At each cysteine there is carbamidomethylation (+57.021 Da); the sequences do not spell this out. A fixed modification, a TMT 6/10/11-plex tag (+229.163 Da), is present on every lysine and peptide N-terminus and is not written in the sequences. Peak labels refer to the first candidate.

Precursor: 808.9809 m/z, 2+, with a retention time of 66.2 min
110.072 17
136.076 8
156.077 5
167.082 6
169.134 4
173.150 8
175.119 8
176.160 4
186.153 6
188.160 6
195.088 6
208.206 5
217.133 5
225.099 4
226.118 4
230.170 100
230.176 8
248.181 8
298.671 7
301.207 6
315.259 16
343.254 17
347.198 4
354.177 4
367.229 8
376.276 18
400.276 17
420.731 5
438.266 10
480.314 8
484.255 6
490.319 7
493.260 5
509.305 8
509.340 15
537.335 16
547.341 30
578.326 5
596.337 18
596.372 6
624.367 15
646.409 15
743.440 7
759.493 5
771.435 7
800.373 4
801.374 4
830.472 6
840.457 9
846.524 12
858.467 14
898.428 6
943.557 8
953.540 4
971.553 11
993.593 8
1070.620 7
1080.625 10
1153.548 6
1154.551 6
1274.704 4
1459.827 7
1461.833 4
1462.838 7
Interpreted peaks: whole tag = 230.170, y3 = 547.341, y1 = 376.276, b2 = 400.276, imm(H) = 110.072, b1 = 343.254, a1 = 315.259, b3 = 537.335, a3 = 509.340, y4 = 646.409, b4 = 624.367, b6 = 858.467, y6 = 846.524, b7 = 971.553, y8 = 1080.625, b6-18 = 840.457, a7 = 943.557, y7 = 993.593, y2 = 490.319, b5 = 771.435, a5 = 743.440, b8 = 1070.620, a6 = 830.472, a4 = 596.372, int(GH) = 195.088, y5 = 759.493, b6-18(2+) = 420.731, y10 = 1274.704, int(HS) = 225.099, b7-18 = 953.540
Putative peptide: LGHSFSLVGNK
Match probability: 0.99
Modified residues: only the fixed ones | Chemical formula: C68[13C]8H123N17[15N]2O19 | Precursor error: +1.3 ppm | Matched intensity: 65% | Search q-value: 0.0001 | Protein: Host cell factor 1 (HCFC1, P51610) | Position in protein: 138-148 | Neutral mass: 1615.947 Da | Residues the ladder does not order: none

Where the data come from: The specimen is from Homo sapiens. Sample conditions: run type: fraction series; material: cells; fraction: 8. The digestion used trypsin. For these measurements the instrument was Q Exactive HF and fragmentation was done by HCD.